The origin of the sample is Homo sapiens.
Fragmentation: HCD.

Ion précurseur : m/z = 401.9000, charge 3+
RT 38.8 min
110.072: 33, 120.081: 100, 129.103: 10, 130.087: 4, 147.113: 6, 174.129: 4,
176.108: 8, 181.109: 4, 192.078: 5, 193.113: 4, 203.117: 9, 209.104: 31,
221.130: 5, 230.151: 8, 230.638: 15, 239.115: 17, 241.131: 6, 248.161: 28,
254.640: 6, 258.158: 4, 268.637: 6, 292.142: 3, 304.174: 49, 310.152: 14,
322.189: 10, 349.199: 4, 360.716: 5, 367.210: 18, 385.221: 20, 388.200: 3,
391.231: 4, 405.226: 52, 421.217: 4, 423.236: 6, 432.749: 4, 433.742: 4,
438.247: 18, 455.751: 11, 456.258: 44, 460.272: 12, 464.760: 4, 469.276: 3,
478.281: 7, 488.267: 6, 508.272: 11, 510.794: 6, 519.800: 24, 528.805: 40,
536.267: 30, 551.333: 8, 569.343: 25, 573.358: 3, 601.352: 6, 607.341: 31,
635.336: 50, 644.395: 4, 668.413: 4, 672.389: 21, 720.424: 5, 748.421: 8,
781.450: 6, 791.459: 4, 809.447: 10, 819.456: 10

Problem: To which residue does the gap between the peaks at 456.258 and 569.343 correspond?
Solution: The spacing comes out at 113.085. That corresponds to leucine or isoleucine (L/I), residue mass 113.084.

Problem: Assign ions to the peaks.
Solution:
mz,ion
110.072,H immonium
129.103,y1-H2O+
130.087,y1-NH3+
147.113,y1+
193.113,y3++
230.151,y2-H2O+
248.161,y2+
292.142,int. AHT-H2O
310.152,int. AHT
322.189,int. IAH
367.210,y3-H2O+
385.221,y3+
423.236,int. IAHT
438.247,y4-H2O+
456.258,y4+
551.333,y5-H2O+
569.343,y5+
668.413,y6+

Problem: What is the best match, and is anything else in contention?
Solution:
1. YLKMVIAHTK	fairly confident, 90%

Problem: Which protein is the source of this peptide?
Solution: Beta-glucuronidase (GUSB, P08236), residues 462 to 471.

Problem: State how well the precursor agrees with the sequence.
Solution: Error -5.3 ppm vs. calculated m/z 401.9021.

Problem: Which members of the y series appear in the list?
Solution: y1, y2, y3, y4, y5 and y6.